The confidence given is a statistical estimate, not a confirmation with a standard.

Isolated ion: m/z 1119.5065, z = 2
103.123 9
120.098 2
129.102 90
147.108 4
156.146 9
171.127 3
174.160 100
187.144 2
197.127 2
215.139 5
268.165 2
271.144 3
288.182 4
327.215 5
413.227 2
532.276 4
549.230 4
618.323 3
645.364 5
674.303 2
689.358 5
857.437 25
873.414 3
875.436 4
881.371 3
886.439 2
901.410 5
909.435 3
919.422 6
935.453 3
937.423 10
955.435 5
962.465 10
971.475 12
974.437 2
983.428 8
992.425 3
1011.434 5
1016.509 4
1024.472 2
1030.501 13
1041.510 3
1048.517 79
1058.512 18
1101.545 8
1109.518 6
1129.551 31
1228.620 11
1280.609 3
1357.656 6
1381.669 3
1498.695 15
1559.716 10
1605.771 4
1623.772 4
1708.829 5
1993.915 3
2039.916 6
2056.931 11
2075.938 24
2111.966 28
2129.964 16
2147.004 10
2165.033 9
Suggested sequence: LTADDYSDEVASNPDIDELR
Est. probability: 99%
Next best: none
PTMs: none; Chemical formula: C93H144N24O40; Theoretical neutral mass: 2236.9972 Da; Precursor mass error: +0.6 ppm; Matched intensity: 20%; Bond coverage: 11 of 19; Stretches of unproven order: L1-T2, A3-D4, D5-Y6, S7-D8, P14-D15, D17-R20
Peak labels:
- 1129.551: y10
- 857.437: y7
- 1058.512: y9
- 971.475: y8
- 1228.620: y11
- 1559.716: y14
- 919.422: y16^2
- 1357.656: y12
- 645.364: y5
- 215.139: b2
- 532.276: y4
- 197.127: b2-H2O
- 187.144: a2
- 268.165: b3-H2O

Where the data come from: Enzyme used for proteolysis: trypsin.